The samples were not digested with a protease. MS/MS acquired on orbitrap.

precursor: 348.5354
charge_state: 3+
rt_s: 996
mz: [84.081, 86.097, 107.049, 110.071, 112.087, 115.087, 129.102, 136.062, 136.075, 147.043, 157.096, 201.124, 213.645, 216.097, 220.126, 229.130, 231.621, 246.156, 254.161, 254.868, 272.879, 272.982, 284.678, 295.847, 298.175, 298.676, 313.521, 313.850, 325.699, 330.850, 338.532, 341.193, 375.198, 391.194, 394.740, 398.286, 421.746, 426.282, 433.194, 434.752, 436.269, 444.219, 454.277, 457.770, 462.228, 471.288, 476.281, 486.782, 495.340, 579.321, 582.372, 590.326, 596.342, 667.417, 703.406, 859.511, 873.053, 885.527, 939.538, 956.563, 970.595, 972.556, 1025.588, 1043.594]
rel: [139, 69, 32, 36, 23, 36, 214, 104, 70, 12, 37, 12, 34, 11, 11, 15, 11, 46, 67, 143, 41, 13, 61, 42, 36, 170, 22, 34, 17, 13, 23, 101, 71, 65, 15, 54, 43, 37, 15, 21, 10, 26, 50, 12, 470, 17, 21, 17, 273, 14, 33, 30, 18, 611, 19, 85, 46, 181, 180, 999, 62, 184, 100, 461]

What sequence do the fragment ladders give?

At charge 3+, a precursor m/z of 348.5354 gives a neutral mass of 1042.584 Da.

y ions read from the C-terminal end; the starting point is water plus a proton (19.018):
y2 246.156: +227.138 = a gap (could be A + R, or L/I + N, or Q + V, in either order)
y3 375.198: +129.042 = E
y4 462.228: +87.030 = S
y5 590.326: +128.098 = K
y6 703.406: +113.080 = L/I
y7 859.511: +156.105 = R
y8 956.563: +97.052 = P
Remaining mass between the last y ion and MH+: 87.03 = S

Take a proton (1.007) as the start and read the b series from the N-terminus:
b(n) 341.193: +340.186 = an unresolved gap
b(n) 454.277: +113.084 = L/I
b(n) 582.372: +128.095 = K

Reading, N- to C-terminus: SPRLKSE<gap 227.138> (unresolved stretches are given as masses). Leu and Ile weigh the same, so both are written L.

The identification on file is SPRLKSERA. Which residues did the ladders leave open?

Gap 227.138 -> RA (227.138)
The peptide's calculated mass is 1042.588 Da.

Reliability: very strong
Fragment ions: 246.156 y2 +RA | 375.198 y3 +E | 462.228 y4 +S | 231.621 y4^2 | 590.326 y5 +K | 703.406 y6 +L | 859.511 y7 +R | 956.563 y8 +P | 341.193 b3 +SPR | 454.277 b4 +L | 582.372 b5 +K | 229.130 y2-NH3 | 444.219 y4-H2O | 421.746 y7-NH3^2 | 939.538 y8-NH3 | 436.269 b4-H2O | 157.096 a2 | 426.282 a4 | 1043.594 p | 398.286 int RLK | 495.340 int PRLK | 84.081 Imm-K-NH3 | 86.097 Imm-L/I | 112.087 Imm-R-NH3